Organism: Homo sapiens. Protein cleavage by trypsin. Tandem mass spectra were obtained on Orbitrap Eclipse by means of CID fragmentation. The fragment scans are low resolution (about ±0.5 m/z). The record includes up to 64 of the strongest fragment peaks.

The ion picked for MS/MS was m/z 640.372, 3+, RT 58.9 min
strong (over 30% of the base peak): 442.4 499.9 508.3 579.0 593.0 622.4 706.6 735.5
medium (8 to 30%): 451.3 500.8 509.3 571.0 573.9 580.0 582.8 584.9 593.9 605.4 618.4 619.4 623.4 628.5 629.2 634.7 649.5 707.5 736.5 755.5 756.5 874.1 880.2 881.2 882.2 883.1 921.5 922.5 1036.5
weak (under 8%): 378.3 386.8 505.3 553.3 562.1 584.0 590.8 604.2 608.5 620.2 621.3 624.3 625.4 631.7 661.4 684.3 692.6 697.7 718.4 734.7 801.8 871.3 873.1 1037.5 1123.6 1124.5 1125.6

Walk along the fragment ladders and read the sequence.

A neutral mass of 1918.094 Da follows from the precursor at m/z 640.372 with charge 3+.

y ions read from the C-terminal end; the starting point is water plus a proton (19.018):
y1 451.3: +432.3 = K(+304.21)
y2 508.3: +57.0 = G
y3 622.4: +114.1 = N
y4 735.5: +113.1 = L/I
y5 921.5: +186.0 = W
y6 1036.5: +115.0 = D
The whole peptide (MH+) lies 882.6 above the last y ion, matching a gap that this step does not resolve

Here is the b series, read from the N-terminus and starting from a proton (1.007):
b2 505.3: +504.3 = a gap that may be A + E, or L/I + S, or T + V, after taking off the terminal +304.21 (this step gives no order)
b3 618.4: +113.1 = L/I
b4 755.5: +137.1 = H

The complement of y 1036.5 lies 128.1 from b 755.5: Q

From these steps alone: <504.3>LHQDWLNGK(tmtpro). Any L could be I.

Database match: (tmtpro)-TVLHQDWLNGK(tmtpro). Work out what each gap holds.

The gap of 504.3 is (tmtpro)-TV, calculated 504.323.
The peptide's calculated mass is 1918.092 Da.

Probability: 0.99
Fragment matches: b7^2 at 593.0; b6^2 at 499.9; y3 at 622.4; b9^2 at 706.6; y2 at 508.3; y4 at 735.5; b5^2 at 442.4; y3 iso1 at 623.4; b3 at 618.4; b4 at 755.5; b8^2 at 649.5; y1 at 451.3; parent-H2O^3 at 634.7; y5 at 921.5; y6 at 1036.5; b3 iso1 at 619.4; y4 iso1 at 736.5; y2 iso1 at 509.3; y7-H2O^2 at 573.9; y7^2 at 582.8; y5 iso1 at 922.5; y3-NH3 at 605.4; b4 iso1 at 756.5; y4-NH3 at 718.4; b2 at 505.3; y6 iso1 at 1037.5